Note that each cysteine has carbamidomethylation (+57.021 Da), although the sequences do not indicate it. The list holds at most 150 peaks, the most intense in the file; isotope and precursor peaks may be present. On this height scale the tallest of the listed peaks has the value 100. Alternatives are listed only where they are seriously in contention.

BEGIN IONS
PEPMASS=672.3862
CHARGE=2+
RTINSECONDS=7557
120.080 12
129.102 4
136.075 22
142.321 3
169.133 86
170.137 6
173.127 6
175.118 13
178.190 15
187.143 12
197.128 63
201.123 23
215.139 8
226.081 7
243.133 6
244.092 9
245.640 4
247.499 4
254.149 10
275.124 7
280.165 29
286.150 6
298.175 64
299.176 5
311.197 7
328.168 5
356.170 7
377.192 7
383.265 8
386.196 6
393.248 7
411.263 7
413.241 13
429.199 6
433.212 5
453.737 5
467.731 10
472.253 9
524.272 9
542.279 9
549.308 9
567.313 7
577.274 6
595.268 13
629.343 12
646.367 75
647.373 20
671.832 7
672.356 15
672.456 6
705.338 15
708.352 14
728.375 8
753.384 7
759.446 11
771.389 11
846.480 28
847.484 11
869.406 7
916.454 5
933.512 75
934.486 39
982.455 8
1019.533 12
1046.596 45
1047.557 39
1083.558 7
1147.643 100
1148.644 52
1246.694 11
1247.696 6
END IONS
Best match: PVTLSSIPVFQR
Probability correct: 99%
Chemical formula: C62H102N16O17 | Monoisotopic mass: 1342.7609 Da | Mass error: -2.3 ppm | Taxon: Homo sapiens | Order not shown by the fragments: P1-V2, V9-Q11
Fragment assignments:
  120.080 immonium F
  169.133 a2
  170.137 a2 isotope
  173.127 internal VT-28
  175.118 y1
  187.143 internal TL-28
  197.128 b2
  201.123 internal VT
  215.139 internal TL
  280.165 b3-18
  286.150 y2-17
  298.175 b3
  299.176 b3 isotope
  383.265 a4
  393.248 b4-18
  411.263 b4
  472.253 internal PVFQ
  549.308 y4
  567.313 b6-18
  629.343 y5-17
  646.367 y5
  647.373 y5 isotope
  759.446 y6
  846.480 y7
  847.484 y7 isotope
  933.512 y8
  1046.596 y9
  1147.643 y10
  1148.644 y10 isotope

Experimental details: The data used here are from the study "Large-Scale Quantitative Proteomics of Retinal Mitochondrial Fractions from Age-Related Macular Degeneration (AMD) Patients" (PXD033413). Derived from Homo sapiens. The protein sample was treated with trypsin for digestion. Which instrument? Orbitrap Fusion Lumos.